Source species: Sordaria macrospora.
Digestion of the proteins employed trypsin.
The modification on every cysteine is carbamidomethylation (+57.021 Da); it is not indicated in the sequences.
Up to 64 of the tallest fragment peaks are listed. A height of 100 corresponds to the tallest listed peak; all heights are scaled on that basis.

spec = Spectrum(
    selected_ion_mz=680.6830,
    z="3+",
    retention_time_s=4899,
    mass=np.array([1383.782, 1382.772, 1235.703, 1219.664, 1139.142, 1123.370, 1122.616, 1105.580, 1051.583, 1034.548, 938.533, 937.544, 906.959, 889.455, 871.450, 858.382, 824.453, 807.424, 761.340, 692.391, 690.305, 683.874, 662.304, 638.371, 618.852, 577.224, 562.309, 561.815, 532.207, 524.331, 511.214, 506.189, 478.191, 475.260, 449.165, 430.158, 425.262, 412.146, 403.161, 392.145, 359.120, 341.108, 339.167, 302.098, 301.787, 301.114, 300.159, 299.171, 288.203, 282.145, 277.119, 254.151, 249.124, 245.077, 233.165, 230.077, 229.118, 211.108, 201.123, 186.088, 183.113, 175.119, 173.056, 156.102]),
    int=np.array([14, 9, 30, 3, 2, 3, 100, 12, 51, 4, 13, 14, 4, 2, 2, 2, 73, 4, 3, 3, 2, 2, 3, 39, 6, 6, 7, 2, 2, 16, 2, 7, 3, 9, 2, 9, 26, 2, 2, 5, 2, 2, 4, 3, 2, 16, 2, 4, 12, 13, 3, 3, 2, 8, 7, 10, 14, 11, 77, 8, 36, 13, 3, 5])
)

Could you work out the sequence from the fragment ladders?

The precursor's neutral mass is 2039.027 Da, given m/z 680.6830 and charge 3+.

y-ion series, C-terminus onward, starting at 19.018 (water plus a proton):
y1 175.119: +156.101 = R
y2 288.203: +113.084 = L/I
y3 425.262: +137.059 = H
y4 524.331: +99.069 = V
y5 638.371: +114.040 = N
y6 824.453: +186.082 = W
y7 937.544: +113.091 = L/I
y8 1051.583: +114.039 = N
y9 1122.616: +71.033 = A
y10 1235.703: +113.087 = L/I
y11 1382.772: +147.069 = F
Intact peptide (MH+) less the final y ion: 657.26 = residues not identified by this step

b ions: N-terminus first, starting mass one proton (1.007):
b2 229.118: +228.111 = maybe D + L/I, or E + V, or M + P; order not shown
b3 300.159: +71.041 = A

Between the cleavages of b 300.159 and y 1382.772, by the precursor mass: 358.11 = residues not identified by this step

From these steps alone: <gap 228.111>A<gap 358.11>FLANLWNVHLR. Leu and Ile weigh the same, so both are written L.

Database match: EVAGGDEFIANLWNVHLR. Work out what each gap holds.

228.111 Da is EV, whose residues add up to 228.111.
358.11 Da is GGDE, whose residues add up to 358.112.
Whole peptide: calculated 2039.022 Da, measured 2039.027.

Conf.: 99%
Fragment matches:
ion	m/z
y(1) +R	175.119
y(2) +L	288.203
y(3) +H	425.262
y(4) +V	524.331
y(5) +N	638.371
y(6) +W	824.453
y(7) +L	937.544
y(8) +N	1051.583
y(9) +A	1122.616
y(9)(2+)	561.815
y(10) +I	1235.703
y(11) +F	1382.772
b(2) +EV	229.118
b(3) +A	300.159
y(6)-NH3	807.424
y(8)-NH3	1034.548
b(2)-H2O	211.108
b(3)-H2O	282.145
b(4)-H2O	339.167
b(6)-H2O	511.214
a(2)	201.123
internal GD	173.056
internal AN	186.088
internal GGD	230.077
internal DE	245.077
internal EF-CO	249.124
internal EF	277.119
internal IAN	299.171
internal AGGD	301.114
internal GDE	302.098
internal GGDE	359.120
internal DEF	392.145
internal GDEF	449.165
y(11) M+1	1383.782